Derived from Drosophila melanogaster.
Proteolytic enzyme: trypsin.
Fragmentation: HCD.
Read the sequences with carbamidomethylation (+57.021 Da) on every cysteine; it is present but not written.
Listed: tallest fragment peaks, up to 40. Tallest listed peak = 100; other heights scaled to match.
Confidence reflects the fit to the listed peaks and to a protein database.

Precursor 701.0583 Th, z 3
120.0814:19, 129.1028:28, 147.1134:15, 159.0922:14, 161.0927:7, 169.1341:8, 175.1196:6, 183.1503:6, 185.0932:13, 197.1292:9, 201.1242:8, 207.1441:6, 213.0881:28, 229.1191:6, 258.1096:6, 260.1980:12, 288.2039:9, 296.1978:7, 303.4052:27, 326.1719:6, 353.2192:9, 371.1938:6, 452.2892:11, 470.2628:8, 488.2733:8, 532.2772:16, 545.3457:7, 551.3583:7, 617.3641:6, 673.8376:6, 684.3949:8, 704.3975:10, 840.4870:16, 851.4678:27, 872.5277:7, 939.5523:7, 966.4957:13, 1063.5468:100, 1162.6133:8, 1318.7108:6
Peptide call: TSSIVPVVGVVPDFSLSELR
Match probability: 0.99
Monoisotopic mass: 2100.1467 Da
Bond coverage: 12 of 19
Source protein: LP09908p (Dmel\CG11095, Q9VY79)
Protein positions: 164-183
Taxon: Drosophila melanogaster
Order not shown by the fragments: T1-V5, P6-V7, L16-E18
Assigned peaks: immonium F at 120.0814 | a2 at 161.0927 | int VP-CO at 169.1341 | y1 at 175.1196 | int PD-CO at 185.0932 | int VP at 197.1292 | int SI at 201.1242 | int PD at 213.0881 | b3-H2O at 258.1096 | y2 at 288.2039 | int VPV at 296.1978 | int PVVG at 353.2192 | b4-H2O at 371.1938 | int PVVGV at 452.2892 | b5-H2O at 470.2628 | b5 at 488.2733 | y9++ at 532.2772 | int PVVGVV at 551.3583 | y5 at 617.3641 | b7 at 684.3949 | y6 at 704.3975 | b9 at 840.4870 | y7 at 851.4678 | b10 at 939.5523 | y8 at 966.4957 | y9 at 1063.5468 | y10 at 1162.6133 | y12 at 1318.7108